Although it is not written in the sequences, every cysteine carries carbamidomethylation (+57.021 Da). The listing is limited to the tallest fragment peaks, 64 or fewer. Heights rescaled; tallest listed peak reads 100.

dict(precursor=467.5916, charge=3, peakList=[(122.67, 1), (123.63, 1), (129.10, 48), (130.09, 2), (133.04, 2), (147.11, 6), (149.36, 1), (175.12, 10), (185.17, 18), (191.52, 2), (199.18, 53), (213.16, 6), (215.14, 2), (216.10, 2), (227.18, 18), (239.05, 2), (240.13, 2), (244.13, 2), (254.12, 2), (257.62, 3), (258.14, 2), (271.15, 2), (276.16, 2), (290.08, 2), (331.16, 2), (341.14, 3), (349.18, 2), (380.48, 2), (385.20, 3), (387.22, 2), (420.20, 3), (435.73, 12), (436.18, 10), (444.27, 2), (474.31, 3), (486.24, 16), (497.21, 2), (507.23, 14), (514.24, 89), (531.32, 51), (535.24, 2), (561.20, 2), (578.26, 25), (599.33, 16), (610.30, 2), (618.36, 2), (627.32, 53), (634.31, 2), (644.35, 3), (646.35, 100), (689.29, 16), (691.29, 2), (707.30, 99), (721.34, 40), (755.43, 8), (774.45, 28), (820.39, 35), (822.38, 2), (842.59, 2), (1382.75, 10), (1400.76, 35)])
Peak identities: y1 at 175.12, y4 at 474.31, y5 at 531.32, y6 at 646.35, y7 at 774.45, y8 2+ at 444.27, b2 at 271.15, b3 at 385.20, b4 at 514.24, b4 2+ at 257.62, b5 at 627.32, b6 at 755.43, b7 2+ at 435.73, b4-NH3 at 497.21, b5-NH3 at 610.30, a4 at 486.24, prec at 1400.76, int. VL-CO at 185.17, int. VL at 213.16, int. KN[Deamidated] at 244.13
Proposed sequence: NRNEIKN[Deamidated]GSVLR (confidence 0.99)
Chemical formula: C57H101N21O20; Precursor mass error: -0.1 ppm; Backbone bonds with an ion: 8 of 11; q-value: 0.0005; Observed mass: 1399.753 Da; Residues the ladder does not order: N1-R2, S9-L11

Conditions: Species listed for the study: Spodoptera frugiperda and Trichoplusia ni. Recorded for this sample: strain: High Five; material: cells; extract: tryptic peptides, high pH reversed-phase prefractionated; method: MaxQuant Andromeda peak list, HCD FTMS. Proteins were digested with trypsin. Where isotope peaks gave a fragment's charge, it was converted to its singly charged m/z.